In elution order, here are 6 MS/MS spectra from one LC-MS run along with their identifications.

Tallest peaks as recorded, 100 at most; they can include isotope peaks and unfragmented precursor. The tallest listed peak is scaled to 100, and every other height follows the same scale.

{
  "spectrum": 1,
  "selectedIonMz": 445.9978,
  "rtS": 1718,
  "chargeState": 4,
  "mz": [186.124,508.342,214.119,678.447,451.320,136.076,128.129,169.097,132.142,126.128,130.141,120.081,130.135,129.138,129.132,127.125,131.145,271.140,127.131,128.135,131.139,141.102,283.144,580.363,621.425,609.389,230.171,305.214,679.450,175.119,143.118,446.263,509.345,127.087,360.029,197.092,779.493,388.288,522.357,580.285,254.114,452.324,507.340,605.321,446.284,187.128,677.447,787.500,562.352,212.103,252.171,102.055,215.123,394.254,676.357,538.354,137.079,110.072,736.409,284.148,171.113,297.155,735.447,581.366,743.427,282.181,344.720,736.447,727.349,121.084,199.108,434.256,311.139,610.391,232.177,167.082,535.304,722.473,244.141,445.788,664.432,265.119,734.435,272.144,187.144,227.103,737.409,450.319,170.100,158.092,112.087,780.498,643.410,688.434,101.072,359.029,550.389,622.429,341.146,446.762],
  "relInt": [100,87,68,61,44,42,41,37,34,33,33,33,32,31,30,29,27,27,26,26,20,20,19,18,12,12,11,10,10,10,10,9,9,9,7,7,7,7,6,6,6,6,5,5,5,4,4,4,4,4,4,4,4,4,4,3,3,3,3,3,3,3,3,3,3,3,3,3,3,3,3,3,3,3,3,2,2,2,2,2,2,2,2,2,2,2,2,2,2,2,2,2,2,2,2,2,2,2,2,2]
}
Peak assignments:
  451.320 y1 +K[+304.2071]
  538.354 y2 +S
  609.389 y3 +A
  434.256 b1 +[+304.2071]-E
  605.321 b3 +GN
  676.357 b4 +A
  101.072 Q immonium
  102.055 E immonium
  305.214 cleaved tag
  126.128 tag reporter
  127.125 tag reporter
  127.131 tag reporter
  128.129 tag reporter
  128.135 tag reporter
  129.132 tag reporter
  129.138 tag reporter
  130.135 tag reporter
  130.141 tag reporter
  131.139 tag reporter
  131.145 tag reporter
  132.142 tag reporter
  452.324 y1 M+1
  610.391 y3 M+1
ID: [+304.2071]-EGNAPAQEAASK[+304.2071], 90%
Monoisotopic mass: 1779.9612 Da; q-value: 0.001; Observed mass: 1779.962 Da

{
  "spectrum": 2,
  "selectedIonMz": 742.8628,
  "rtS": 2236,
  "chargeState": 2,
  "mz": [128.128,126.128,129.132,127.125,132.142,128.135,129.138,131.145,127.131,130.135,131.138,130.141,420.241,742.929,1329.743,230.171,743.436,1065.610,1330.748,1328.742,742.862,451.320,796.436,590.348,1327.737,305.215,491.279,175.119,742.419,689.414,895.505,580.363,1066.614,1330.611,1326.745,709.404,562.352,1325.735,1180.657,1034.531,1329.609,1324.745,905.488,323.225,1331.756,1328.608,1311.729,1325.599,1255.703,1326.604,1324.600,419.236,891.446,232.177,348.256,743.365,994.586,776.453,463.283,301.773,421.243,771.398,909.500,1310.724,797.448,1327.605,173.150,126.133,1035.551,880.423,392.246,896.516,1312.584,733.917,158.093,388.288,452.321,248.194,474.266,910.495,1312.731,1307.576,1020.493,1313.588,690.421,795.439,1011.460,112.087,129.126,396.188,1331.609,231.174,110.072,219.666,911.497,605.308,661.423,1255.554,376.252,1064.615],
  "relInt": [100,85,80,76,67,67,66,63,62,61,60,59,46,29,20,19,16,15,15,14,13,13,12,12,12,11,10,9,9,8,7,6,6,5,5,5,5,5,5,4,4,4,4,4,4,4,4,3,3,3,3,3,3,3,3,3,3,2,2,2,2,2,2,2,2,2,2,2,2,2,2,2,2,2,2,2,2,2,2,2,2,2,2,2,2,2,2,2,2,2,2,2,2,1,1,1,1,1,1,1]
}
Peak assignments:
  175.119 y1 +R
  474.266 y4 +LGE
  605.308 y5 +M
  891.446 y8 +NTA
  1020.493 y9 +E
  880.423 b5
  1011.460 b6 +M
  158.093 y1-NH3
  742.862 precursor^2
  112.087 R-NH3 immonium
  305.215 cleaved tag
  126.128 tag reporter
  126.133 tag reporter
  127.125 tag reporter
  127.131 tag reporter
  128.128 tag reporter
  128.135 tag reporter
  129.126 tag reporter
  129.132 tag reporter
  129.138 tag reporter
  130.135 tag reporter
  130.141 tag reporter
  131.138 tag reporter
  131.145 tag reporter
  132.142 tag reporter
  743.365 precursor^2 M+1
ID: [+304.2071]-C[+57.0215]ENTAMLGER, 90%
Monoisotopic mass: 1483.7084 Da; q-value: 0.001; Observed mass: 1483.711 Da

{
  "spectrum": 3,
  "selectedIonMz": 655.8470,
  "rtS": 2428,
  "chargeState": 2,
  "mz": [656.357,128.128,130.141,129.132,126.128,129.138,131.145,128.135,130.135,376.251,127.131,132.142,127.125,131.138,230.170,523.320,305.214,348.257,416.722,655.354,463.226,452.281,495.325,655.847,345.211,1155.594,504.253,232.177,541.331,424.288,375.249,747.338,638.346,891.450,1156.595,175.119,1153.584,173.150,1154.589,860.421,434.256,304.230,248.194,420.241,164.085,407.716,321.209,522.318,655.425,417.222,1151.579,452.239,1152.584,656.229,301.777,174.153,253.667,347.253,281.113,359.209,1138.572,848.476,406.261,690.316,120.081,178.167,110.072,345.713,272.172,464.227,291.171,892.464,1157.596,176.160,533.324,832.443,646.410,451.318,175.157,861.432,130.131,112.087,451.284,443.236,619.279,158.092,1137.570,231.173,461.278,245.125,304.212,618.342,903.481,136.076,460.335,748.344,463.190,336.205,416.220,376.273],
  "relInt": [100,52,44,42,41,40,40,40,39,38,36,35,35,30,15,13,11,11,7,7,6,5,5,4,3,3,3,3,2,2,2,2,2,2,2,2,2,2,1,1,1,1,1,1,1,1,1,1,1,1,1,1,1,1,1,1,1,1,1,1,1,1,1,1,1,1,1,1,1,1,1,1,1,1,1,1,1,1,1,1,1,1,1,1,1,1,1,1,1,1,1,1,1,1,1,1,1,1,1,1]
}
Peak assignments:
  175.119 y1 +R
  463.226 y5
  891.450 y9
  420.241 b1 +[+304.2071]-D
  533.324 b2 +I
  646.410 b3 +L
  158.092 y1-NH3
  245.125 y2-NH3
  281.113 y6-NH3^2
  655.847 precursor^2
  112.087 R-NH3 immonium
  305.214 cleaved tag
  126.128 tag reporter
  127.125 tag reporter
  127.131 tag reporter
  128.128 tag reporter
  128.135 tag reporter
  129.132 tag reporter
  129.138 tag reporter
  130.131 tag reporter
  130.135 tag reporter
  130.141 tag reporter
  131.138 tag reporter
  131.145 tag reporter
  132.142 tag reporter
  464.227 y5 M+1
ID: [+304.2071]-DILSDGGSSR, 90%
Monoisotopic mass: 1309.6798 Da; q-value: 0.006; Observed mass: 1309.679 Da

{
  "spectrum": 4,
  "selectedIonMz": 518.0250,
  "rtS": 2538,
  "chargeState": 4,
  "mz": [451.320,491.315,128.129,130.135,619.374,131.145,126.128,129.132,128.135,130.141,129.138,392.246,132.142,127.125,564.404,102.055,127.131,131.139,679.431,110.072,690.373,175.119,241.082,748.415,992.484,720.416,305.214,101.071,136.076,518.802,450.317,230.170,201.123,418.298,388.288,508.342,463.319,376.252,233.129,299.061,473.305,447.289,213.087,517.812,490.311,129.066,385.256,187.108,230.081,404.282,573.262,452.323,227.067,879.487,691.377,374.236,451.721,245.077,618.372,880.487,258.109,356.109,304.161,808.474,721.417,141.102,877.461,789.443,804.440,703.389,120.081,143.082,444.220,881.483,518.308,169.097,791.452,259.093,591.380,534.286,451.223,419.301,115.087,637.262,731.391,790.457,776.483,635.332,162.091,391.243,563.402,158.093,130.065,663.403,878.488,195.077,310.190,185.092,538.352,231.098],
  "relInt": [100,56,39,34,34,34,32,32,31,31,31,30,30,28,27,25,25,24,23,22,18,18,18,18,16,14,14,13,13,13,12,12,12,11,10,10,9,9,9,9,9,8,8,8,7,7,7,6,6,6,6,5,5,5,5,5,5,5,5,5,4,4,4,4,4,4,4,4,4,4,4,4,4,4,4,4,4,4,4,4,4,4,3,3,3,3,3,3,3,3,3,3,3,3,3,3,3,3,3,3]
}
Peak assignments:
  175.119 y1 +R
  385.256 y3 +PI
  720.416 y6 +PTH
  791.452 y7 +A
  376.252 b1 +[+304.2071]-A
  447.289 b2 +A
  690.373 b4 +QD
  158.093 y1-NH3
  703.389 y6-NH3
  101.071 Q immonium
  110.072 H immonium
  305.214 cleaved tag
  126.128 tag reporter
  127.125 tag reporter
  127.131 tag reporter
  128.129 tag reporter
  128.135 tag reporter
  129.132 tag reporter
  129.138 tag reporter
  130.135 tag reporter
  130.141 tag reporter
  131.139 tag reporter
  131.145 tag reporter
  132.142 tag reporter
  691.377 b4 M+1
  721.417 y6 M+1
ID: [+304.2071]-AAQDIAAADM[+15.9949]APTHPIR, 90%
Monoisotopic mass: 2068.0696 Da; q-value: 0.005; Observed mass: 2068.071 Da

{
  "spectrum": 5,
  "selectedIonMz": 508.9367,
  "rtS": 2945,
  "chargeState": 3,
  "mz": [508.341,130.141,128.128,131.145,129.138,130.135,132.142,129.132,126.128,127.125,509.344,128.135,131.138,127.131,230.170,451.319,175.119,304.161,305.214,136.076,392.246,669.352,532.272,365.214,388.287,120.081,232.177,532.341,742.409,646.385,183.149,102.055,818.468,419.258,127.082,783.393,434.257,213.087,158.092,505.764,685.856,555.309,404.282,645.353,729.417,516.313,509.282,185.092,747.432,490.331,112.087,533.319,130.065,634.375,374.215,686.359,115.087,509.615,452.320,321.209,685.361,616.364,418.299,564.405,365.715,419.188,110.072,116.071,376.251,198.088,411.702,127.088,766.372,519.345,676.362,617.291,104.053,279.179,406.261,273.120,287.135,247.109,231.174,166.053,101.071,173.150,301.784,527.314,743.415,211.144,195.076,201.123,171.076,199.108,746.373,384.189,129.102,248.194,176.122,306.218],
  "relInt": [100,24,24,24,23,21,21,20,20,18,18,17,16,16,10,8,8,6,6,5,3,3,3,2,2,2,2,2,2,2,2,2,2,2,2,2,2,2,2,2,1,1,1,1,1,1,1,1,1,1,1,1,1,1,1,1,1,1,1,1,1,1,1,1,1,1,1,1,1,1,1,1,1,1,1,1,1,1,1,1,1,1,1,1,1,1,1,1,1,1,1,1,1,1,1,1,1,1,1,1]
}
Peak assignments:
  175.119 y1 +R
  304.161 y2 +E
  419.188 y3 +D
  532.272 y4 +I
  645.353 y5 +I
  742.409 y6 +P
  392.246 b1 +[+304.2071]-S
  555.309 b2 +Y
  669.352 b3 +N
  783.393 b4 +N
  158.092 y1-NH3
  287.135 y2-NH3
  766.372 b4-NH3
  527.314 a2
  102.055 E immonium
  112.087 R-NH3 immonium
  136.076 Y immonium
  305.214 cleaved tag
  126.128 tag reporter
  127.125 tag reporter
  127.131 tag reporter
  128.128 tag reporter
  128.135 tag reporter
  129.132 tag reporter
  129.138 tag reporter
  130.135 tag reporter
  130.141 tag reporter
  131.138 tag reporter
  131.145 tag reporter
  132.142 tag reporter
  176.122 y1 M+1
  306.218 cleaved tag M+1
  743.415 y6 M+1
ID: [+304.2071]-SYNNPIIDER, 99%
Monoisotopic mass: 1523.7905 Da; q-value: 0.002; Observed mass: 1523.788 Da

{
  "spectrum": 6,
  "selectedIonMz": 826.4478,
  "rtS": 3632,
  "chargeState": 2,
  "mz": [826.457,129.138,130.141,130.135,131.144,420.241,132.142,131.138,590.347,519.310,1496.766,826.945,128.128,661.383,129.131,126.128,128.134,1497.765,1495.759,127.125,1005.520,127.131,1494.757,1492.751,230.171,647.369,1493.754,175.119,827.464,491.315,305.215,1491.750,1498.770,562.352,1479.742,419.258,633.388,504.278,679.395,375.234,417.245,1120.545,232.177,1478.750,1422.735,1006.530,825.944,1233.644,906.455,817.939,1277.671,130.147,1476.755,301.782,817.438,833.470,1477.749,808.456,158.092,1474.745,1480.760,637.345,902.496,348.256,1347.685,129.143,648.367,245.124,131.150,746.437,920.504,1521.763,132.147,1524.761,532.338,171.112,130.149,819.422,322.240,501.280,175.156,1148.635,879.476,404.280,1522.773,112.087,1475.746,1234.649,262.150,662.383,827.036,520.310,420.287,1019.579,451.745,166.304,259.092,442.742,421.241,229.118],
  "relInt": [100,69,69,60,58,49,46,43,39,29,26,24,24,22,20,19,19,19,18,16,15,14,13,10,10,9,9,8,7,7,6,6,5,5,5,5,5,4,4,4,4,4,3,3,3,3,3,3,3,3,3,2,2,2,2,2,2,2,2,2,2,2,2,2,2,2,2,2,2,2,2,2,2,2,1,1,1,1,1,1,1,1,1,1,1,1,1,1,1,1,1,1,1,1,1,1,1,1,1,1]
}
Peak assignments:
  175.119 y1 +R
  262.150 y2 +S
  375.234 y3 +I
  504.278 y4 +E
  819.422 y7 +SVE
  906.455 y8 +S
  1005.520 y9 +V
  1120.545 y10 +D
  1233.644 y11 +L
  419.258 b1 +[+304.2071]-N
  532.338 b2 +L
  647.369 b3 +D
  746.437 b4 +V
  833.470 b5 +S
  920.504 b6 +S
  1019.579 b7 +V
  1277.671 b9 +EE
  158.092 y1-NH3
  245.124 y2-NH3
  902.496 b6-H2O
  817.438 precursor-H2O^2
  817.939 precursor-NH3^2
  112.087 R-NH3 immonium
  305.215 cleaved tag
  126.128 tag reporter
  127.125 tag reporter
  127.131 tag reporter
  128.128 tag reporter
  128.134 tag reporter
  129.131 tag reporter
  129.138 tag reporter
  129.143 tag reporter
  130.135 tag reporter
  130.141 tag reporter
  130.147 tag reporter
  131.138 tag reporter
  131.144 tag reporter
  131.150 tag reporter
  132.142 tag reporter
  132.147 tag reporter
  648.367 b3 M+1
  1006.530 y9 M+1
  1234.649 y11 M+1
ID: [+304.2071]-NLDVSSVEEISR, 99%
Monoisotopic mass: 1650.8749 Da; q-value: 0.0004; Observed mass: 1650.881 Da

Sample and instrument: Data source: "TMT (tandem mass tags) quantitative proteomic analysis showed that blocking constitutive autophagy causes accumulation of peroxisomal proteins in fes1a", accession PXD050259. Sample source (organism): Arabidopsis thaliana. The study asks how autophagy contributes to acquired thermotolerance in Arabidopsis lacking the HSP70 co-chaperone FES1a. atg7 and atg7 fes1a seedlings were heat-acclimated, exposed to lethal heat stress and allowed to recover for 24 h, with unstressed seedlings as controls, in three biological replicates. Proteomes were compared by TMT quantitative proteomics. Recorded for this sample: material: seedlings; medium: MS solid medium. The peptides come from proteins digested with trypsin. Instrument: Q Exactive HF; fragmentation: HCD.